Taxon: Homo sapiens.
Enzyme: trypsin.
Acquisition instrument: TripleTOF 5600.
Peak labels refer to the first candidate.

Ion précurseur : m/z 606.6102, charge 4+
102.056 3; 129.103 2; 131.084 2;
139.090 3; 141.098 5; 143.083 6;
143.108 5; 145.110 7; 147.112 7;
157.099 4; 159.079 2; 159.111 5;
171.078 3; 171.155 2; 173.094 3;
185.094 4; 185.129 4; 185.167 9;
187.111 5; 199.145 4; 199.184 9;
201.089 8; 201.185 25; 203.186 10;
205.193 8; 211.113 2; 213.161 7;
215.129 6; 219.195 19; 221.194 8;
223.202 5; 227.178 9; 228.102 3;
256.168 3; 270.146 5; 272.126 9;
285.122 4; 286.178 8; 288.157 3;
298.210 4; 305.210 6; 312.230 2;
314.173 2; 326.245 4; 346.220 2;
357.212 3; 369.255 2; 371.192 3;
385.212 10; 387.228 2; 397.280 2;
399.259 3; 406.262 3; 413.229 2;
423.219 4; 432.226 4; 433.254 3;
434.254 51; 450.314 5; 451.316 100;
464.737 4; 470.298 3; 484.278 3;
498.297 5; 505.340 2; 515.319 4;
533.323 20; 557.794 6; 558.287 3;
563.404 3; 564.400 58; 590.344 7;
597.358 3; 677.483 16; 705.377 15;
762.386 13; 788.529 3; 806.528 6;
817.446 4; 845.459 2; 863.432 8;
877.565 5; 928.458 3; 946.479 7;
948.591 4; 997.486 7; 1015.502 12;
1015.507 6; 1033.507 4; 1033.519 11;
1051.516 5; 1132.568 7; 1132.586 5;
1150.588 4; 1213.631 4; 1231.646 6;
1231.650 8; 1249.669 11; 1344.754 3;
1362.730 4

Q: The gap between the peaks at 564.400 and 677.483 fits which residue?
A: Gap 113.083: leucine or isoleucine (L/I), residue mass 113.084.

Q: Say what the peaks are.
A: 451.316 y1 | 564.400 y2 | 677.483 y3 | 806.528 y4 | 877.565 y5 | 948.591 y6 | 498.297 y17(4+) | 434.254 b1 | 533.323 b2 | 590.344 b3 | 705.377 b4 | 762.386 b5 | 863.432 b6 | 1051.516 b8 | 1150.588 b9 | 1249.669 b10 | 1362.730 b11 | 788.529 y4-H2O | 515.319 b2-H2O | 946.479 b7-H2O | 1033.507 b8-H2O | 1132.586 b9-H2O | 1231.646 b10-H2O | 406.262 a1 | 143.083 internal AA | 185.129 internal IA | 199.145 internal VV | 213.161 internal VI | 298.210 internal IIA | 326.245 internal VII | 397.280 internal VIIA | 399.259 internal SVVI | 102.056 imm. E | 305.210 intact tag

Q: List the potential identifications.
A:
1) [iTRAQ8plex]-EVGDGTTSVVIIAAELLK[iTRAQ8plex] (0.99)